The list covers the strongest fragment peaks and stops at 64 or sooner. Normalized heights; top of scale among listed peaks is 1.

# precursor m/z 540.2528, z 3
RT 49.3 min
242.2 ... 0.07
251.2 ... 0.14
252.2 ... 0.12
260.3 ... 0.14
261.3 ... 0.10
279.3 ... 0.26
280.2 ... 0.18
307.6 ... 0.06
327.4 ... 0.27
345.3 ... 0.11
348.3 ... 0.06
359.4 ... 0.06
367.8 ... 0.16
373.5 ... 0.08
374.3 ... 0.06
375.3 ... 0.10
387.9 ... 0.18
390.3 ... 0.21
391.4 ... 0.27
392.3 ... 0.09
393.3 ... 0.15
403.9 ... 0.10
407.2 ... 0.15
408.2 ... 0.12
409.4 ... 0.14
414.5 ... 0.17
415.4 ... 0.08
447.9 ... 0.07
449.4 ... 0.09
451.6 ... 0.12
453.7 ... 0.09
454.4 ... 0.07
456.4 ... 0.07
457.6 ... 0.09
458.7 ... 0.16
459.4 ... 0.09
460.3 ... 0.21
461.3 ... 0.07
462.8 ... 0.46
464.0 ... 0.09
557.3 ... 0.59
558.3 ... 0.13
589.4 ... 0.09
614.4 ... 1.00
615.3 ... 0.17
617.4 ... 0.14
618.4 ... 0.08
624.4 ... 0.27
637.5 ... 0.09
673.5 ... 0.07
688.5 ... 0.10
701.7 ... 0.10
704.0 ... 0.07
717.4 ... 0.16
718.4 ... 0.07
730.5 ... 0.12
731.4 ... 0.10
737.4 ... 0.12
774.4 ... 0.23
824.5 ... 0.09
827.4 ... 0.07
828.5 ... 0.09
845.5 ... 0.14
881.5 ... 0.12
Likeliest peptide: VLHGYM(+15.99)QC(+57.02)GPDAVR
Confidence: high, 99%
PTMs: oxidation on M6 and carbamidomethylation on C8
Theoretical neutral mass: 1617.7392 Da
Precursor mass error: -1.6 ppm
Cleavages seen: 9 of 13
From protein: Enoyl-CoA hydratase (B9G79_01625, A0A1Z3N4E6)
Position in protein: 194-207
Organism: Bdellovibrio bacteriovorus
Observed mass: 1617.737 Da
Residues whose order the peaks leave open: V1-L2, H3-G4, Y5-M6, V13-R14
Fragment ions:
* 345.3 = y3
* 460.3 = y4
* 557.3 = y5
* 614.4 = y6
* 307.6 = y6 2+
* 774.4 = y7
* 387.9 = y7 2+
* 704.0 = y12 2+
* 407.2 = b4
* 717.4 = b6
* 359.4 = b6 2+
* 845.5 = b7
* 673.5 = b12 2+
* 827.4 = b7-H2O
* 461.3 = y4 isotope
* 558.3 = y5 isotope
* 615.3 = y6 isotope
* 718.4 = b6 isotope

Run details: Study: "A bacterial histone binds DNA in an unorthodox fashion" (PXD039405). The study tests whether the histone-fold protein Bd0055 is an abundant chromatin component in the predatory bacterium Bdellovibrio bacteriovorus. Label-free proteomics was done on whole cell extracts of attack-phase cells and on sucrose-gradient fractions (soluble top fraction versus nucleoid fraction) to measure protein abundance and nucleoid enrichment. This deposit holds whole cell extract runs and top-fraction runs, each in duplicate. Experimental condition: organism: Bdellovibrio bacteriovorus; material: cells; extract: sucrose gradient top fraction (soluble cytosolic proteins); method: LTQ Orbitrap Velos, CID, 120 min stepped gradient. Proteins were digested with trypsin. Fragmented by CID. The fragment scans are low resolution (about ±0.5 m/z).